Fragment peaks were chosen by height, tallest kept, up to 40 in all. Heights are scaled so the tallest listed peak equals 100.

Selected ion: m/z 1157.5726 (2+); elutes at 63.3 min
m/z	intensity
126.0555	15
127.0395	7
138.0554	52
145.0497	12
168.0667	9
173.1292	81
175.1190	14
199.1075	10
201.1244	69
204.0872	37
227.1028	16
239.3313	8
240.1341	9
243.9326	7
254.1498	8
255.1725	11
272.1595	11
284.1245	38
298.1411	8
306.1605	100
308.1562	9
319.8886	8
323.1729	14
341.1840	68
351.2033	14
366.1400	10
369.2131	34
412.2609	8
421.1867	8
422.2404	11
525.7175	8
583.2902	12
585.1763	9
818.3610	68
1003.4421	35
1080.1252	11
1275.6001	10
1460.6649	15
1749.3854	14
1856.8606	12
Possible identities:
1. SLASVPEGLWASLGQPNWDMR (90%)
Modifications: none; Theoretical neutral mass: 2313.1212 Da; Precursor error: +4.1 ppm; Bonds covered: 9 of 20; Taxon: Homo sapiens; Order not fixed by the main ion series: S1-L2, S4-V5, P6-L9, W10-L13, G14-Q15, P16-W18
Peak identities:
173.1292: a2+
175.1190: y1+
199.1075: internal PE-CO
201.1244: b2+
227.1028: internal PE
254.1498: b3-H2O+
272.1595: b3+
284.1245: internal PEG
306.1605: y2+
341.1840: b4-H2O+
421.1867: y3+
583.2902: internal PEGLW
818.3610: y6+
1003.4421: y8+
1460.6649: y12+
1856.8606: y16+

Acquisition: Organism: Homo sapiens. Note that fragmentation was by HCD.